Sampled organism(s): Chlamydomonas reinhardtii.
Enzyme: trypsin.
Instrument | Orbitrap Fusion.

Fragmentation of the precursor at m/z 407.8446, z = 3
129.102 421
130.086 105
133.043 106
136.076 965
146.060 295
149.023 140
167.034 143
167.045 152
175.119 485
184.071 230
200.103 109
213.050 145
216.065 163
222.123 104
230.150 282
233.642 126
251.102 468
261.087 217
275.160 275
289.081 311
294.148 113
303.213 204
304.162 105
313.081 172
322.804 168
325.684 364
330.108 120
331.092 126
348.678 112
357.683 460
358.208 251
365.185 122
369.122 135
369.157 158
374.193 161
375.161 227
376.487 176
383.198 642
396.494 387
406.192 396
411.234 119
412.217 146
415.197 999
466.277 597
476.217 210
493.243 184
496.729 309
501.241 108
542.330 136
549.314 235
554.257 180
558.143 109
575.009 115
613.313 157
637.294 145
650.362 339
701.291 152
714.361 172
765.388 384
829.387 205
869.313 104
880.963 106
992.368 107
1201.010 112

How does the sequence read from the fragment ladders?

The precursor has m/z 407.8446 and charge 3+, which gives a neutral mass of 1220.512 Da.

y series, reading in from the C-terminus, initial value water plus a proton (19.018):
y1 175.119: +156.101 = R
y2 303.213: +128.094 = K
y3 466.277: +163.064 = Y
y4 613.313: +147.036 = M(+15.99)
y5 714.361: +101.048 = T
y6 829.387: +115.026 = D
Last y ion to whole peptide (MH+): 392.13 = a stretch of undetermined residues

From these steps alone: [gap 392.13]DTM(+15.99)YKR.

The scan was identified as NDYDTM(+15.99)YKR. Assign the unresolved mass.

392.13 = NDY (calculated 392.133)
Whole peptide: calculated 1220.513 Da, measured 1220.512.

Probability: 99%
Ion assignments:
m/z 136.076: Y immonium
m/z 175.119: y1
m/z 213.050: b2-NH3
m/z 233.642: y3^2+
m/z 303.213: y2
m/z 325.684: y5-CH4SO^2+
m/z 348.678: y5-H2O^2+
m/z 357.683: y5^2+
m/z 383.198: y6-CH4SO^2+
m/z 406.192: y6-H2O^2+
m/z 415.197: y6^2+
m/z 466.277: y3
m/z 496.729: y7^2+
m/z 549.314: y4-CH4SO
m/z 613.313: y4
m/z 650.362: y5-CH4SO
m/z 714.361: y5
m/z 765.388: y6-CH4SO
m/z 829.387: y6